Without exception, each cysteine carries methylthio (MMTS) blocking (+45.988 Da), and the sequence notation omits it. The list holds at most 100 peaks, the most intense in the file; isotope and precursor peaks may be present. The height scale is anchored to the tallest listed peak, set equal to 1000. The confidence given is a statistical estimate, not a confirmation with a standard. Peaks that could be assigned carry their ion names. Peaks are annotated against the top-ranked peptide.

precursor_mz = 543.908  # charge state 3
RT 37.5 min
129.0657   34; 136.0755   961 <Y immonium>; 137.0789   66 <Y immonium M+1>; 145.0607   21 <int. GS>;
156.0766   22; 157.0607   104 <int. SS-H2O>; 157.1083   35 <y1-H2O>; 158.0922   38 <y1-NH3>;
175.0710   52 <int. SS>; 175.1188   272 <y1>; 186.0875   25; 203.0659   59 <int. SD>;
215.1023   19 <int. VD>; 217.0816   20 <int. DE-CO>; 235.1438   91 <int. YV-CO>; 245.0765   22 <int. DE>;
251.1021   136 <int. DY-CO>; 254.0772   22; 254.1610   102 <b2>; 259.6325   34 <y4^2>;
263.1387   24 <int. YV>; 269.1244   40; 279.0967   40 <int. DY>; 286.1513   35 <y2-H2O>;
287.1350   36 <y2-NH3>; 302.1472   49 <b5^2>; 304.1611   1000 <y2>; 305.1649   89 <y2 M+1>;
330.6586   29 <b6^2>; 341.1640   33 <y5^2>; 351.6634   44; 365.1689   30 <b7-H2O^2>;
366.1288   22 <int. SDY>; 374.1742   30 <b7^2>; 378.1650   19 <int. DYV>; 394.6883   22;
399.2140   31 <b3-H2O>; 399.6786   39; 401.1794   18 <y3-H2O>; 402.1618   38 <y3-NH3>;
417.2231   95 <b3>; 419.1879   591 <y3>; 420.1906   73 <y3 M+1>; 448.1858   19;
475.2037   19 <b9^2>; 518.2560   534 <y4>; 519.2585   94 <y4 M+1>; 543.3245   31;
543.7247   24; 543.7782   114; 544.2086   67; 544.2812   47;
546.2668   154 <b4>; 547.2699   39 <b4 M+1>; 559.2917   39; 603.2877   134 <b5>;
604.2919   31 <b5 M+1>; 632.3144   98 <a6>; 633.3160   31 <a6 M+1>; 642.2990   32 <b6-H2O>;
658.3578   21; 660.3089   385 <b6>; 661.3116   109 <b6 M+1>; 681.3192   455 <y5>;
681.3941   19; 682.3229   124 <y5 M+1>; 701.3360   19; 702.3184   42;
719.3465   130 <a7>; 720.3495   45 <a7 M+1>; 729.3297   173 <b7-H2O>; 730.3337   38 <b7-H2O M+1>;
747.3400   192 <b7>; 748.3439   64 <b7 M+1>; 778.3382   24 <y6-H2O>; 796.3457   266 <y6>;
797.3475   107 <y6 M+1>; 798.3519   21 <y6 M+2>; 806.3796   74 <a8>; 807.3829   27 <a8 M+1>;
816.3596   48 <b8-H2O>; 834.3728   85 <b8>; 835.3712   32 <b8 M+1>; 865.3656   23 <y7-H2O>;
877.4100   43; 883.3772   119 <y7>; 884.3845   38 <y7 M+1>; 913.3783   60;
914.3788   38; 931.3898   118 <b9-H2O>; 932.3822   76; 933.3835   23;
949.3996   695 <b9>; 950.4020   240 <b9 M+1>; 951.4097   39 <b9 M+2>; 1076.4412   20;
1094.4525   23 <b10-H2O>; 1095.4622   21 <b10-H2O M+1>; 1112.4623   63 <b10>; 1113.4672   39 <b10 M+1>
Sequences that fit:
1) RPYEGGSSDYVDER, confident
Mods: none
Theoretical neutral mass: 1628.7067 Da
Explained intensity: 91%
Bonds covered: 12 of 13
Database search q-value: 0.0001
Taxon: Marchantia polymorpha
Order taken from the database: R1-P2

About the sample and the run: Sample from Marchantia polymorpha. The protease used was trypsin. The instrument was Orbitrap Exploris 480, and the fragmentation method was HCD.